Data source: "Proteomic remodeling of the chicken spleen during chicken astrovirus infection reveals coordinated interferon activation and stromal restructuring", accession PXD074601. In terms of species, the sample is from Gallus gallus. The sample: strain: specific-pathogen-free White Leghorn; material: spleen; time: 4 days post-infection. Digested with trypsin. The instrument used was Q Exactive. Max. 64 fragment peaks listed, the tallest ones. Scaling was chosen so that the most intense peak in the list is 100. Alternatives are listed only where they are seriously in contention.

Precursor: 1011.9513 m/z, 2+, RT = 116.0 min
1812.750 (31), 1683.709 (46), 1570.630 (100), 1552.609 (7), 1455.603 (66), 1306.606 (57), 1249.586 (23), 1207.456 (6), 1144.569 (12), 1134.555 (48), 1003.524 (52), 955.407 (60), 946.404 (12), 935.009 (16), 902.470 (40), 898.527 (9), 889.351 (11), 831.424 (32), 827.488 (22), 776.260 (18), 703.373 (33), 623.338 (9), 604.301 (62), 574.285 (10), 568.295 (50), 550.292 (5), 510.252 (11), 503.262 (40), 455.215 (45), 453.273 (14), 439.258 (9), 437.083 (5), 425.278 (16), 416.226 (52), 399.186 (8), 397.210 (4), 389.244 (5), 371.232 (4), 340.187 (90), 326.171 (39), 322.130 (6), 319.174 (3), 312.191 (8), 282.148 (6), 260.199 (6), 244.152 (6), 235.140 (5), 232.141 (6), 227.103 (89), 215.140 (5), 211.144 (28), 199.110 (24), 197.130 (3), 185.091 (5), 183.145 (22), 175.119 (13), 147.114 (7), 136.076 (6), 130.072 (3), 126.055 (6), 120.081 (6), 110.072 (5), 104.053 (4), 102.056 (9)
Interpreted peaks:
m/z 175.12: y1
m/z 232.14: y2
m/z 319.17: y3
m/z 416.23: y4
m/z 503.26: y5
m/z 604.30: y6
m/z 703.37: y7
m/z 831.42: y8
m/z 902.47: y9
m/z 1003.52: y10
m/z 1134.56: y11
m/z 1249.59: y12
m/z 1306.61: y13
m/z 1455.60: y14
m/z 1570.63: y15
m/z 1683.71: y16
m/z 1812.75: y17
m/z 955.41: y18++
m/z 211.14: b2
m/z 340.19: b3
m/z 453.27: b4
m/z 568.30: b5
m/z 889.35: b8
m/z 1552.61: y15-H2O
m/z 946.40: y18-H2O++
m/z 550.29: b5-H2O
m/z 312.19: a3
m/z 425.28: a4
m/z 185.09: int(SP)
m/z 199.11: int(PE-CO)
m/z 227.10: int(PE)
m/z 437.08: int(DC[+45.9877]GD)
m/z 455.22: int(PEID)
m/z 102.06: Imm-E
m/z 104.05: Imm-M
Best match: IPEIDC[+45.9877]GDMTAQVTSPSGR (very high, 99%)
Molecular formula: C81H135N23O31S3
Calculated monoisotopic mass: 2021.8856 Da
Intensity explained: 81%
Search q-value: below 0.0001
Neutral mass: 2021.888 Da